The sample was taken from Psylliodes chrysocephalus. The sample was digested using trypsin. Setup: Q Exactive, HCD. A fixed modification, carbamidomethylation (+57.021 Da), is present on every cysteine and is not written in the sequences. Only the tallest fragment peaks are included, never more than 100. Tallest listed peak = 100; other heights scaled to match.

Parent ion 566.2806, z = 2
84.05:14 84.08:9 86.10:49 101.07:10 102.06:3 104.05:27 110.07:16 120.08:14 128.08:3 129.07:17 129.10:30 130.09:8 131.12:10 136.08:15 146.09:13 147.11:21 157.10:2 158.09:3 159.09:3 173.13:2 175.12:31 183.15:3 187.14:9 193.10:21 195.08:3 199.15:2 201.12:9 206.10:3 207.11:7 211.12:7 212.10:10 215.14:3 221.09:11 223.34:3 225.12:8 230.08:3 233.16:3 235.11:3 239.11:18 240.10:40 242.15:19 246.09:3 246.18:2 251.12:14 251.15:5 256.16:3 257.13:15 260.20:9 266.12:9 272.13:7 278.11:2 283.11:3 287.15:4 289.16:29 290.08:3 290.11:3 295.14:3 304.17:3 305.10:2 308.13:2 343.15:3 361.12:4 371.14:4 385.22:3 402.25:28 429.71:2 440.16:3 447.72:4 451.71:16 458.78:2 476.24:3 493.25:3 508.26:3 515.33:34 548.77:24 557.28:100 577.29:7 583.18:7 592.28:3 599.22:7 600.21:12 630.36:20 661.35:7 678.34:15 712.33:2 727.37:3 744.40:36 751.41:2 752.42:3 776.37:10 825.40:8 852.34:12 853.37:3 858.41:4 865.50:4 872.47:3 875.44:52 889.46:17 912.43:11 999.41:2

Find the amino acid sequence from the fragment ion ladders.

The precursor's neutral mass is 1130.547 Da, given m/z 566.2806 and charge 2+.

From a start of water plus a proton (19.018), the y ions read from the C-terminal end:
y1 175.12: +156.10 = R
y2 289.16: +114.04 = N
y3 402.25: +113.09 = L/I
y4 515.33: +113.08 = L/I
y5 630.36: +115.03 = D
y6 744.40: +114.04 = N
y7 875.44: +131.04 = M
The gap from the last y ion to the whole peptide (MH+) is 256.11, which corresponds to a mass that would fit Q + Q

So far the sequence reads [256.11 Da]MNDLLNR, with masses in place of the unread parts. L is written for L/I.

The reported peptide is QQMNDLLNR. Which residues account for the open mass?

QQ accounts for the 256.11 gap (calc. 256.117).
The peptide's calculated mass is 1130.550 Da.

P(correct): 0.99
Interpreted peaks:
- 84.05: Imm-Q-NH3
- 86.10: Imm-L/I
- 101.07: a1
- 104.05: Imm-M
- 158.09: y1-NH3
- 175.12: y1
- 230.08: int(ND)
- 239.11: b2-H2O
- 240.10: b2-NH3
- 246.09: int(MN)
- 257.13: b2
- 272.13: y2-NH3
- 289.16: y2
- 361.12: int(MND)
- 371.14: b3-NH3
- 385.22: y3-NH3
- 402.25: y3
- 429.71: y7-NH3++
- 493.25: y8-H2O++
- 515.33: y4
- 557.28: precursor-H2O++
- 599.22: b5-H2O
- 600.21: b5-NH3
- 630.36: y5
- 727.37: y6-NH3
- 744.40: y6
- 825.40: b7-H2O
- 858.41: y7-NH3
- 875.44: y7